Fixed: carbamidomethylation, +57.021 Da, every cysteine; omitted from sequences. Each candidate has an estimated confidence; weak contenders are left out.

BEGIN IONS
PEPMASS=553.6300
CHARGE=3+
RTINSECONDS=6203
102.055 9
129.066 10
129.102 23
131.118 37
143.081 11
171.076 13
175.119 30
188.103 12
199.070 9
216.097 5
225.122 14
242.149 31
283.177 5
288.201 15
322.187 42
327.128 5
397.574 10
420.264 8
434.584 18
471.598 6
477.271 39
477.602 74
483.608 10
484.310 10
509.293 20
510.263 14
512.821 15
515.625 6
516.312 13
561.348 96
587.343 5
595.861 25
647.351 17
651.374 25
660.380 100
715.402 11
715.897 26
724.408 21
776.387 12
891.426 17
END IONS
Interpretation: IQES[+79.9663]PGKVAAGRLPR
ID confidence: secure
Modified residues: phosphorylation on S4
Elemental formula: C68H120N23O23P
Monoisotopic mass: 1657.8665 Da
Precursor error: +1.0 ppm
Backbone bonds with an ion: 6 of 14
Measured neutral mass: 1657.868 Da
What each peak is: 660.380: y13-H3PO4++, 561.348: y11++, 242.149: b2, 175.119: y1, 595.861: y12-H3PO4++, 724.408: y14-H3PO4++, 512.821: y10++, 225.122: b2-NH3, 143.081: int(AA), 129.066: int(AG), 484.310: y9++, 102.055: imm. E, 420.264: y8++, 283.177: int(PGK)

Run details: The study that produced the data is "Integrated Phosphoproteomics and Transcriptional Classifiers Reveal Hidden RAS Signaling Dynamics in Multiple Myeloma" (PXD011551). The sample derives from Homo sapiens. Sample conditions: health: multiple myeloma; strain: AMO-1; extract: phosphopeptide enrichment (Fe3+-IMAC). The protease used was trypsin. The peptide ions were fragmented by HCD; the mass spectrometer was Q Exactive Plus.